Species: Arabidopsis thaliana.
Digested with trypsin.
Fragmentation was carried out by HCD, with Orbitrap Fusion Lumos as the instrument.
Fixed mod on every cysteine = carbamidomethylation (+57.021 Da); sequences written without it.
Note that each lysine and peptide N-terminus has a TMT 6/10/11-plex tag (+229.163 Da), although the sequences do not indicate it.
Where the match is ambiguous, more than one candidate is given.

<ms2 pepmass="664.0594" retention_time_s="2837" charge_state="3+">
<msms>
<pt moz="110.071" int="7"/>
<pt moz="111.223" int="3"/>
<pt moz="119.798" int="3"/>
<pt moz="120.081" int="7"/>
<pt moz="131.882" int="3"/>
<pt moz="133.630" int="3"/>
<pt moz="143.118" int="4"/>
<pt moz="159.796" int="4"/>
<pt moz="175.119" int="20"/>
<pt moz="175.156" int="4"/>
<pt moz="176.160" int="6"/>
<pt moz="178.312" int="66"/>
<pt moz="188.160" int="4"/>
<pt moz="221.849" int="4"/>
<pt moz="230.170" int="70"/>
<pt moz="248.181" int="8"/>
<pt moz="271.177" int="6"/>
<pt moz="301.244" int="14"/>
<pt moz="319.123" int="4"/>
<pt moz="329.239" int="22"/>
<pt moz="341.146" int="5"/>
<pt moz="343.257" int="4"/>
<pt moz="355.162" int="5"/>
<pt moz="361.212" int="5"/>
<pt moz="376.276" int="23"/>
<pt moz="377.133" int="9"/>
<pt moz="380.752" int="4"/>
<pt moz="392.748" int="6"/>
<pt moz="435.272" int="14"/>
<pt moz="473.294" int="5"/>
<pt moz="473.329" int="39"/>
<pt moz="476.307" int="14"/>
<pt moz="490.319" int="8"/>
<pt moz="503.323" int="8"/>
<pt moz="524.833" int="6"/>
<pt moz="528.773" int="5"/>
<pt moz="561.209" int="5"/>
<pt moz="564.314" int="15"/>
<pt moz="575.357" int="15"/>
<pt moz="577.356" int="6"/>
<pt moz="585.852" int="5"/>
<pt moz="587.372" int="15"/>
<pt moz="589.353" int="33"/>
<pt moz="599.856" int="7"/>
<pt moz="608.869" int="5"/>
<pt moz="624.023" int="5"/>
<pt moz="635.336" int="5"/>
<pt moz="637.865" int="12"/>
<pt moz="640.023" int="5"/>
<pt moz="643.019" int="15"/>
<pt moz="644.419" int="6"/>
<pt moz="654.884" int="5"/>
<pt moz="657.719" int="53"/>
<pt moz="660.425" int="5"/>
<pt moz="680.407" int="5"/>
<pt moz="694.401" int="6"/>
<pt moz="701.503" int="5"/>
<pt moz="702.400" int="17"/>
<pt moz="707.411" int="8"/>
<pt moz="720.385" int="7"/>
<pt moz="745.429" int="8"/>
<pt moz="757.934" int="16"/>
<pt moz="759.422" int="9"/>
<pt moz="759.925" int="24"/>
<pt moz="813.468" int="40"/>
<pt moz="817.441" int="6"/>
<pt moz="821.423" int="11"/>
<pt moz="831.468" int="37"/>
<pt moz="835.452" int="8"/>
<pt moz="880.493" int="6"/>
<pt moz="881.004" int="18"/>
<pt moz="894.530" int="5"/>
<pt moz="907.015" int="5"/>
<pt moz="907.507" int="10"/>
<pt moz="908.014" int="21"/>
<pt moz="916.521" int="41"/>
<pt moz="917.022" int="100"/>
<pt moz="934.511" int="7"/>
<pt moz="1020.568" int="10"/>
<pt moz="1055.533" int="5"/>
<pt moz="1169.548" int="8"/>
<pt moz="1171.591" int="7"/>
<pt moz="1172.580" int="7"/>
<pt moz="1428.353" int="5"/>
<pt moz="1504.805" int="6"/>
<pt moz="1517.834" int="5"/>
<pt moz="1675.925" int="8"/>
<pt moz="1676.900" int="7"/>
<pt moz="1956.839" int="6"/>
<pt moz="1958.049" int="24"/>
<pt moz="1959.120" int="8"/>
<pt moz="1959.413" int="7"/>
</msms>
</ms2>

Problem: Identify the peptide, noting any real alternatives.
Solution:
1) VFTGGKEPENPK - 0.99

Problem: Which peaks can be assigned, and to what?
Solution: immonium F at 120.081, cleaved tag at 230.170, a1 at 301.244, b1 at 329.239, internal-PEN at 341.146, y1 at 376.276, y2 at 473.329, b2 at 476.307, b6^2 at 524.833, b3 at 577.356, y3 at 587.372, b7^2 at 589.353, b9^2 at 702.400, y9^2 at 707.411, y10^2 at 757.934, b10^2 at 759.422, y5 at 813.468, y11^2 at 831.468, b10 at 1517.834